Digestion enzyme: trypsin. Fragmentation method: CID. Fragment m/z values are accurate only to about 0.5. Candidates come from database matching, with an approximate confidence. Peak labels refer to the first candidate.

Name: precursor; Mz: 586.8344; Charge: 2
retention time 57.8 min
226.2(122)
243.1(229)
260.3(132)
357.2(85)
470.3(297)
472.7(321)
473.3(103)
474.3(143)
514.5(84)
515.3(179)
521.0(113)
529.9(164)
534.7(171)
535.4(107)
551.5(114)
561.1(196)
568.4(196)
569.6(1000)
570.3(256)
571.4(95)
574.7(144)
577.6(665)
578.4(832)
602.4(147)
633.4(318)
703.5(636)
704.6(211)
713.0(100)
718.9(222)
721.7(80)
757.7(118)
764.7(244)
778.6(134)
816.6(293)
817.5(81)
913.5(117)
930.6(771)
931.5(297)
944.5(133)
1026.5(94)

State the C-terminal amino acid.
That is lysine (K).

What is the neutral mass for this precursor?
Subtract 1.00728 from the m/z and multiply the result by 2: 1171.654 Da.

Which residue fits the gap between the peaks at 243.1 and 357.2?
The difference is 114.1, which corresponds to asparagine (N), residue mass 114.0.

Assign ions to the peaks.
226.2: b_2-NH3, 243.1: b_2, 260.3: y_2, 357.2: b_3, 470.3: b_4, 474.3: y_4, 529.9: y_9++, 577.6: parent-H2O++, 602.4: y_5, 703.5: y_6, 704.6: y_6 M+1, 816.6: y_7, 817.5: y_7 M+1, 913.5: b_8, 930.6: y_8, 931.5: y_8 M+1, 1026.5: b_9

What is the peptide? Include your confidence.
NQNLTQTILK
Est. probability: 0.99
Could also be: none

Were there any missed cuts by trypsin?
No missed sites.

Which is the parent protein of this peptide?
Uncharacterized protein (A0A8W8KC30), residues 443 to 452.

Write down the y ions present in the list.
y2, y4, y5, y6, y7, y8 and y9.

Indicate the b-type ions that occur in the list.
b2, b3, b4, b8 and b9.